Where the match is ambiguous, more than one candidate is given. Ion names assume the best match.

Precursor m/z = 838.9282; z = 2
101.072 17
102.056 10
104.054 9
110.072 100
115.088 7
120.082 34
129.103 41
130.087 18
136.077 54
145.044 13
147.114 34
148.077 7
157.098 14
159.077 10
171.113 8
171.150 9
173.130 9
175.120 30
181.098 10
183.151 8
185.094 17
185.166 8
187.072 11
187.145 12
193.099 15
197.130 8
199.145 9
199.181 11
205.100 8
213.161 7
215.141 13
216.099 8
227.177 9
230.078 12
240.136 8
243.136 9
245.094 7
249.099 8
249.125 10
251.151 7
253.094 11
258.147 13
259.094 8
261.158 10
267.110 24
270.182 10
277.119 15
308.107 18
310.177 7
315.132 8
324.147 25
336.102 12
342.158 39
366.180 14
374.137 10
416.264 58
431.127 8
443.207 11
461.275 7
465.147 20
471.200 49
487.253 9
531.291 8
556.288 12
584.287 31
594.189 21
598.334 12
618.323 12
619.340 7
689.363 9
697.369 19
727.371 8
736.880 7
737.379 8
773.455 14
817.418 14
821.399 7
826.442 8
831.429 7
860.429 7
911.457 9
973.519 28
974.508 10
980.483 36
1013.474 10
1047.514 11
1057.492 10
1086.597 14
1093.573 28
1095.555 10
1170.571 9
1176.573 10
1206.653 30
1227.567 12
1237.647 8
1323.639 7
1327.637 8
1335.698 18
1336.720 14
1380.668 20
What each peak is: y1 175.12; y4 416.26; y5 531.29; y6 618.32; y7 689.36; y8 817.42; y9 980.48; y10 1093.57; y11 1206.65; y12 1335.70; y13++ 736.88; b2 205.10; b3 342.16; b4 471.20; b5 584.29; b6 697.37; b7 860.43; b3-H2O 324.15; a4 443.21; a5 556.29; int(AS) 159.08; int(GL) 171.11; int(LL-CO) 199.18; int(EL-CO) 215.14; int(LL) 227.18; int(EL) 243.14; int(HE-H2O) 249.10; int(HE) 267.11; imm(Q) 101.07; imm(E) 102.06; imm(H) 110.07; imm(F) 120.08; imm(Y) 136.08; y13++ 13C 737.38
Proposed peptide: GFHELLYQASN[Deamidated]GLAR, probability 99%
Modifications: deamidation on N11
Formula: C75H113N21O23
Matched intensity: 50%
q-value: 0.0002
Species: Candida albicans
Neutral mass: 1675.842 Da

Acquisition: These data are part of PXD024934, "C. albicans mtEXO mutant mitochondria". Sample organism: Candida albicans. Conditions of this sample: material: isolated mitochondria; extract: FASP trypsin digest. The proteins were cleaved with trypsin. Run on LTQ Orbitrap Elite, fragmented with HCD.